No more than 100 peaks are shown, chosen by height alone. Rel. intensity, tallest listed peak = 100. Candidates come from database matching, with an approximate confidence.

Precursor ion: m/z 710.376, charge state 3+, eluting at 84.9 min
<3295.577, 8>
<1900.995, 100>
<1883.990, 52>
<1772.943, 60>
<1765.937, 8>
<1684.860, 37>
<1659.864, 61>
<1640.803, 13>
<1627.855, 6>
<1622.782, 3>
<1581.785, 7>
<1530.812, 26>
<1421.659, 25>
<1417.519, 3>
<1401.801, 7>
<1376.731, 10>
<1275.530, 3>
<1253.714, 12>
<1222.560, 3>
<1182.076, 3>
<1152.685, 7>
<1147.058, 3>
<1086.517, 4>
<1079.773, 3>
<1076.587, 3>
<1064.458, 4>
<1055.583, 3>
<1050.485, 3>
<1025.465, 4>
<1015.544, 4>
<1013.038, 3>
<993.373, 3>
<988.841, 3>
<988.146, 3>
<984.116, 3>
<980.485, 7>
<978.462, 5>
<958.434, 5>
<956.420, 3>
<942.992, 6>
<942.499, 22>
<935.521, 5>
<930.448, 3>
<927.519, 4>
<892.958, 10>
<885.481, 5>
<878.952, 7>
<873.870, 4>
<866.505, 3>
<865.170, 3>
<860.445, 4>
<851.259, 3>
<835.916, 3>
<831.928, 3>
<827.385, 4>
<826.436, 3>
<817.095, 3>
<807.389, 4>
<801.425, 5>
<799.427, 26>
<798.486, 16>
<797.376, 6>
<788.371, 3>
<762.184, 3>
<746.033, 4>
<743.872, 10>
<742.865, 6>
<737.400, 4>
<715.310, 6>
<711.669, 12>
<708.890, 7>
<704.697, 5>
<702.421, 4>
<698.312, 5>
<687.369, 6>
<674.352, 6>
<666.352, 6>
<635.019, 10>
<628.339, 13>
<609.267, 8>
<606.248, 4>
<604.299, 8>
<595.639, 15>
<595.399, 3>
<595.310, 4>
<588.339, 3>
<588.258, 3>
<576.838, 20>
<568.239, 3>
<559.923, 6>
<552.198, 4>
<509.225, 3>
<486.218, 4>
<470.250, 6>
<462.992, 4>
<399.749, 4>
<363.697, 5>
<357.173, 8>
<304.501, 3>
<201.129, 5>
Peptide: DIQLENYTPKEPLTLQAR
Confidence: high
Modified residues: none | Theoretical neutral mass: 2128.1164 Da | Explained intensity: 45% | Bond coverage: 10 of 17 | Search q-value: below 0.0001 | Residues whose order the peaks leave open: D1-I2, N6-Y7, P9-K10, P12-L13, T14-Q16, A17-R18
Peak assignments: y5 588.339, y7 +PL 798.486, y7²⁺ 399.749, y8 +E 927.519, y10 +PK 1152.685, y10²⁺ 576.838, y11 +T 1253.714, y13 +NY 1530.812, y14 +E 1659.864, y15 +L 1772.943, y16 +Q 1900.995, b3 +DIQ 357.173, b4 +L 470.250, b16 1883.990, b16²⁺ 942.499, precursor-NH3³⁺ 704.697

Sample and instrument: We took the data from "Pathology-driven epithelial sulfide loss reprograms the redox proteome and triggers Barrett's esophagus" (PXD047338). The biological source of the sample is Homo sapiens. Sample conditions: material: esophageal biopsy. Enzyme: trypsin. Instrument of acquisition: timsTOF Pro 2.